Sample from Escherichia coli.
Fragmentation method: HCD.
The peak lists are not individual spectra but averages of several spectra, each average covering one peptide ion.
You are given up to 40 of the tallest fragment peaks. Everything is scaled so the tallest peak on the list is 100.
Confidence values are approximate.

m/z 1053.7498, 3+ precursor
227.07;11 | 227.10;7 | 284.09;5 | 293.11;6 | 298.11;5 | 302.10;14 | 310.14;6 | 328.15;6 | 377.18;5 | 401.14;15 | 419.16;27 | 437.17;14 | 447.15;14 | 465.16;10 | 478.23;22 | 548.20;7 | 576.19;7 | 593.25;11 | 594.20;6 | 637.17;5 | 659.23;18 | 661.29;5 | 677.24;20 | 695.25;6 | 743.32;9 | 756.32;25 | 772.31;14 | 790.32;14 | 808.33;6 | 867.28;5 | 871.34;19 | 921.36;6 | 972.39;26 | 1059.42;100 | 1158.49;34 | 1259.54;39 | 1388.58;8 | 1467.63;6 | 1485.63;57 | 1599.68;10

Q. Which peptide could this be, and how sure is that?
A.
- EDGYETIMVNC(gsh)NPETVSTDYDTSDR	confident

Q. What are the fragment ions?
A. b2-18 = 227.07; PE internal = 227.10; b3-18 = 284.09; YE internal = 293.11; b3 = 302.10; PET-18 internal = 310.14; PET internal = 328.15; y3 = 377.18; a4 = 437.17; b4-18 = 447.15; b4 = 465.16; y4 = 478.23; b5-18 = 576.19; y5 = 593.25; NC(gsh)N internal = 637.17; b6-18 = 677.24; b6 = 695.25; y13^2 = 743.32; y6 = 756.32; b7-18 = 790.32; b7 = 808.33; y7 = 871.34; b8-18 = 921.36; y8 = 972.39; y9 = 1059.42; y10 = 1158.49; y11 = 1259.54; y12 = 1388.58; y13-18 = 1467.63; y13 = 1485.63; y14 = 1599.68

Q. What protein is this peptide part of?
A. Carbamoyl phosphate synthase large chain (carB, P00968), residues 591 to 615.